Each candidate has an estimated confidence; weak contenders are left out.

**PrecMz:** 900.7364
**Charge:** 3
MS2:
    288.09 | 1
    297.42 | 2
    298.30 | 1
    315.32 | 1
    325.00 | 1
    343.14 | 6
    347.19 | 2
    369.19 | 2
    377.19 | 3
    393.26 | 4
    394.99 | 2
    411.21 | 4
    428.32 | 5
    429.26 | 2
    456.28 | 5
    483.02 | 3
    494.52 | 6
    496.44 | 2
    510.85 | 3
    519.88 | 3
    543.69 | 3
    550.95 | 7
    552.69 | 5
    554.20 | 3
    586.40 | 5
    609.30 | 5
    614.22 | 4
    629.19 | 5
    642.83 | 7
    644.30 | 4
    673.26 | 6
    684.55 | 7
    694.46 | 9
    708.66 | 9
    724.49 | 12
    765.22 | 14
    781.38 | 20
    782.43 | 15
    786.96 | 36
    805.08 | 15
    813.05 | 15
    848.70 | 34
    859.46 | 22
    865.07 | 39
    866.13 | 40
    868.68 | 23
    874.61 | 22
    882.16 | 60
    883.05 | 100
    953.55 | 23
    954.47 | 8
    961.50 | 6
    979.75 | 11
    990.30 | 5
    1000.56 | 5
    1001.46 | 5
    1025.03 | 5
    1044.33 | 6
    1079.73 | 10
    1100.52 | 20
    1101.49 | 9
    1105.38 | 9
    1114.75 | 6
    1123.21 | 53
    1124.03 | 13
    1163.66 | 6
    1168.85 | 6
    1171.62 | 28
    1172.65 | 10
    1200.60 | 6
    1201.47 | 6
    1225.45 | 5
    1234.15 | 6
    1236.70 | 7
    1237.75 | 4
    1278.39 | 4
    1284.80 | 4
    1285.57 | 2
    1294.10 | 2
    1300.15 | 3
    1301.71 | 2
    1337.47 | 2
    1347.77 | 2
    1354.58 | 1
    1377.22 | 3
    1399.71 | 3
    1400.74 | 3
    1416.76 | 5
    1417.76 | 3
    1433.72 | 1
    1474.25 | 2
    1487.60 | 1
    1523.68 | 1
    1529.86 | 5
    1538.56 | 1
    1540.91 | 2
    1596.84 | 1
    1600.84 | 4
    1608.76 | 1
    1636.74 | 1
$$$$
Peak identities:
347.19: y3
494.52: y4
724.49: y6
953.55: y8
1100.52: y9
550.95: y9²⁺
1171.62: y10
1399.71: y12
979.75: y17²⁺
1044.33: y18²⁺
1079.73: y19²⁺
1123.21: y20²⁺
786.96: y21³⁺
1236.70: y22²⁺
1294.10: y23²⁺
343.14: b3
456.28: b4
1200.60: b11
1301.71: b12
1416.76: b13
708.66: b13²⁺
1529.86: b14
765.22: b14²⁺
1600.84: b15
874.61: b16²⁺
1234.15: b22²⁺
954.47: y8 13C
1101.49: y9 13C
1172.65: y10 13C
1400.74: y12 13C
1417.76: b13 13C
Top candidate: IN(deam)NISAEDRADTDLAM(ox)NDDDFLSK, leaning, 70%; INN(deam)ISAEDRADTDLAM(ox)NDDDFLSK, doubtful, 25%
From protein: Transcription regulatory protein SNF2 (SNF2, P22082); Residues: 1418-1441; Taxon: Saccharomyces cerevisiae; Measured neutral mass: 2699.187 Da

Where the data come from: The specimen is from Saccharomyces cerevisiae. Sample conditions: material: Snf2-GFP affinity purification; extract: GFP nanobody pull-down, in-gel trypsin digest. enzyme=trypsin. Source instrument: Orbitrap Fusion. The fragment scans are low resolution (about ±0.5 m/z).